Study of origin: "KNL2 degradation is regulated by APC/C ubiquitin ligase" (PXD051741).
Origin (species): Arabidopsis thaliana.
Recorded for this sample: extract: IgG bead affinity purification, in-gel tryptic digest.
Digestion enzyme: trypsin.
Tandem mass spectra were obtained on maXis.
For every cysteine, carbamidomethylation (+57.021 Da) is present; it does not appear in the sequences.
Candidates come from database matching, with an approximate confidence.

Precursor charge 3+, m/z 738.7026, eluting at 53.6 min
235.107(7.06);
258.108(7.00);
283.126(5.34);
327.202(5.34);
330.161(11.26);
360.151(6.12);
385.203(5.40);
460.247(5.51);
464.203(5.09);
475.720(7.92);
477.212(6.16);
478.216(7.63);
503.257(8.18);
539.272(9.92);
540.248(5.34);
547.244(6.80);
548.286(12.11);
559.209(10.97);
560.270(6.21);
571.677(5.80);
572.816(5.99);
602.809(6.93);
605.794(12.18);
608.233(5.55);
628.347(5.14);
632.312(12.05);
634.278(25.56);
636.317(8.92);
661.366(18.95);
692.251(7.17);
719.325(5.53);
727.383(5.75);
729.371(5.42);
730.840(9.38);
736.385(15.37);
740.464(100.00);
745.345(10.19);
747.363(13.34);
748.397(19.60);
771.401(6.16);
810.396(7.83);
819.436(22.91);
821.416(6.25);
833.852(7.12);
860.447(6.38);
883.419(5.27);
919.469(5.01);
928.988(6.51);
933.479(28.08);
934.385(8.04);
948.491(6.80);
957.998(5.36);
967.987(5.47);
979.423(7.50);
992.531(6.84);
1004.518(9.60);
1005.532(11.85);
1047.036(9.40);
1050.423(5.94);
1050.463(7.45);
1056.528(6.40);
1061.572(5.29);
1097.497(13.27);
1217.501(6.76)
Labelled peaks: 235.107 = a2 | 360.151 = b3 | 540.248 = b10-H2O 2+ | 548.286 = y4 | 560.270 = b5 | 605.794 = b11 2+ | 632.312 = b12-H2O 2+ | 661.366 = y5 | 748.397 = y6 | 819.436 = y7 | 919.469 = y17-NH3 2+ | 933.479 = y8 | 967.987 = y18-NH3 2+ | 1004.518 = y9 | 1097.497 = b10
Call: DFPLSHGQTNLANASLEFPR
Assignment confidence: 0.90
Modifications: none; Elemental formula: C98H148N28O31; Calculated monoisotopic mass: 2213.0865 Da; Error: -0.3 ppm; Matched intensity: 28%; Backbone bonds with an ion: 9 of 19; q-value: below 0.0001; Order not fixed by the main ion series: D1-P3, L4-S5, H6-N10, E17-R20